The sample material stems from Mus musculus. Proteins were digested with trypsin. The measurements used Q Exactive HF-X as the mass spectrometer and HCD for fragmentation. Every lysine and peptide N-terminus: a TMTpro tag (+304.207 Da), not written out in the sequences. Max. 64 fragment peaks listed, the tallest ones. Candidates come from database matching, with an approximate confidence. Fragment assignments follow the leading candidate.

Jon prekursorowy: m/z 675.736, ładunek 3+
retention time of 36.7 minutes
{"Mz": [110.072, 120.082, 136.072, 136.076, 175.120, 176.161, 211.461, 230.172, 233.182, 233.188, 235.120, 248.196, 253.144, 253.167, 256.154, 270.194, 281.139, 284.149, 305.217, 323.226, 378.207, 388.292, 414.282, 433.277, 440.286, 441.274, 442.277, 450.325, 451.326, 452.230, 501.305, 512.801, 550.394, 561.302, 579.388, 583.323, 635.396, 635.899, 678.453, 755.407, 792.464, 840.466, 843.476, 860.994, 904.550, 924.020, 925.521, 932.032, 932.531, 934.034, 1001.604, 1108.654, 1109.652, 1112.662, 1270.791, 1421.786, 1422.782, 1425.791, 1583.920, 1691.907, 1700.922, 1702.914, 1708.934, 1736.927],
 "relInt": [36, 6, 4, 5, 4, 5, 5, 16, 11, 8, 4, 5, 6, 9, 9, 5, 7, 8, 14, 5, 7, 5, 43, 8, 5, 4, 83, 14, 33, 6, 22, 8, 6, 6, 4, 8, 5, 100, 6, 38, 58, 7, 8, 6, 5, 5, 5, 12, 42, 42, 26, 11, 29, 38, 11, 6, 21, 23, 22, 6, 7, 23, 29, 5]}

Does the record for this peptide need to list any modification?
The answer is no.

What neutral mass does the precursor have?
It comes to 2024.186 Da, via (m/z − 1.00728) × 3.

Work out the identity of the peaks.
451.326 = y1, 550.394 = y2, 678.453 = y3, 904.550 = y5, 1001.604 = y6, 501.305 = y6++, 1270.791 = y8, 635.899 = y8++, 1583.920 = y11, 792.464 = y11++, 442.277 = b1, 755.407 = b4, 378.207 = b4++, 512.801 = b6++, 414.282 = a1, 270.194 = int IR, 583.323 = int PTDIR, 110.072 = immonium H, 305.217 = whole tag

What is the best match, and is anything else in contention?
HPTDIRPPEQVK
Confidence: 99%

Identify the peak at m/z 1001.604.
That's y6 at m/z 1001.604, in other words the last 6 residues (PPEQVK), charge 1+.

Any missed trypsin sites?
Missed cleavages: none.